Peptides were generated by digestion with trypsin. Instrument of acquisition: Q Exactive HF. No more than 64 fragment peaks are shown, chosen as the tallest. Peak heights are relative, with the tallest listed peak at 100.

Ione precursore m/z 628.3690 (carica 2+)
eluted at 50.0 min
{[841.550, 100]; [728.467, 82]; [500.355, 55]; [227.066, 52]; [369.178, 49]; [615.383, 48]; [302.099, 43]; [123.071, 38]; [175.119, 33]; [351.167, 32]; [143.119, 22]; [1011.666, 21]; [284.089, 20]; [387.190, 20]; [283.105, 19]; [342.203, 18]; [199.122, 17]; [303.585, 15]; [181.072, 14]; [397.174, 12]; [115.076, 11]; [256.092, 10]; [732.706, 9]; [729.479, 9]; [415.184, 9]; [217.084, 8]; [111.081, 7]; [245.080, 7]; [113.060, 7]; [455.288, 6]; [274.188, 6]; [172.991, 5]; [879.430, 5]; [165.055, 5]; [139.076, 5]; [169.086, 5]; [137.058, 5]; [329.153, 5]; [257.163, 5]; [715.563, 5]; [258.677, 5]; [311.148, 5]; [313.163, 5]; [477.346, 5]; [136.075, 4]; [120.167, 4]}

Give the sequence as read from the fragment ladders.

The precursor ion (m/z 628.3690, charge 2+) has a neutral mass of 1254.723 Da.

In the y series, reading runs from the C-terminus and begins at water plus a proton (19.018):
y1 175.119: +156.101 = R
y2 274.188: +99.069 = V
y4 500.355: +226.167 = maybe L/I + L/I
y5 615.383: +115.028 = D
y6 728.467: +113.084 = L/I
y7 841.550: +113.083 = L/I
y9 1011.666: +170.116 = possibly A + V, or G + L/I (order not shown)
MH+ exceeds the last y ion by 244.06, corresponding to possibly D + E (order not shown)

b ions, from the N-terminus, starting at a proton (1.007):
b2 245.080: +244.073 = possibly D + E, or M(+15.99) + P (order not shown)
b3 302.099: +57.019 = G
b4 415.184: +113.085 = L/I

The steps fix {244.073}GLLLD{226.167}VR, where a mass stands for residues that they leave open. Each L may be isoleucine.

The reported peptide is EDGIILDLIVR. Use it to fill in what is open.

ED weighs 244.070, for the gap of 244.073.
LI weighs 226.168, for the gap of 226.167.
Total: 1254.718 Da calculated, 1254.723 Da from the precursor.

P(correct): 0.99
Annotated peaks:
  175.119 y1
  217.084 a2
  227.066 b2-H2O
  245.080 b2
  257.163 y2-NH3
  274.188 y2
  284.089 b3-H2O
  302.099 b3
  342.203 int(ILD)
  387.190 a4
  397.174 b4-H2O
  415.184 b4
  455.288 int(IILD)
  500.355 y4
  615.383 y5
  728.467 y6
  841.550 y7
  1011.666 y9